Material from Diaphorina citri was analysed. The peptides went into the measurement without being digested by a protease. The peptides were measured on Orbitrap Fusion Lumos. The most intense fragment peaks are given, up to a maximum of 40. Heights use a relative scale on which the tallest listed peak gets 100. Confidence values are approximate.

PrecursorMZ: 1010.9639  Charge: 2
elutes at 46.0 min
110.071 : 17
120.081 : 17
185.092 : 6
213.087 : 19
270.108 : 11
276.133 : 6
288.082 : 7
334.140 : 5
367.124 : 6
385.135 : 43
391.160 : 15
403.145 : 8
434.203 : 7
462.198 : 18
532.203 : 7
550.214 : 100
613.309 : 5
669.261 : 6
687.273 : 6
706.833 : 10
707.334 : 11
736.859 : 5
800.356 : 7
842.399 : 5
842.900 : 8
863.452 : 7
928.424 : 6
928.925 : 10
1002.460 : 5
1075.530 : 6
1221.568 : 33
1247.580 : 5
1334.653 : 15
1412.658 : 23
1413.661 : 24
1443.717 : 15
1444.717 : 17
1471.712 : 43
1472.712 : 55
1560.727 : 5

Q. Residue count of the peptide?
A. The peptide has 18 residues.

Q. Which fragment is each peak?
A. 550.214 y5, 687.273 y6, 800.356 y7, 1412.658 y12, 706.833 y12²⁺, 334.140 b3, 391.160 b4, 462.198 b5, 1221.568 b11, 1334.653 b12, 1471.712 b13, 842.399 b15²⁺, 928.424 b17²⁺, 532.203 y5-H2O, 669.261 y6-H2O, 434.203 a5, 1443.717 a13, 185.092 internal PD-CO, 213.087 internal PD, 270.108 internal PDG, 276.133 internal AFG, 288.082 internal DGD, 385.135 internal PDGD, 613.309 internal PPRFD, 110.071 immonium H, 120.081 immonium F, 707.334 y12²⁺ M+1, 842.900 b15²⁺ M+1, 928.925 b17²⁺ M+1, 1413.661 y12 M+1, 1444.717 a13 M+1, 1472.712 b13 M+1

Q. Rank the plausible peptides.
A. DAFGAFPPRFDLHPDGDF, very high, 99%

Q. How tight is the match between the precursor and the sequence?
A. Taking 1010.9630 as the calculated m/z, the error equals +0.9 ppm.

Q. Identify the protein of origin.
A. Myosin heavy chain, muscle-like (LOC103512418, A0A3Q0IZQ4), residues 1211 to 1228.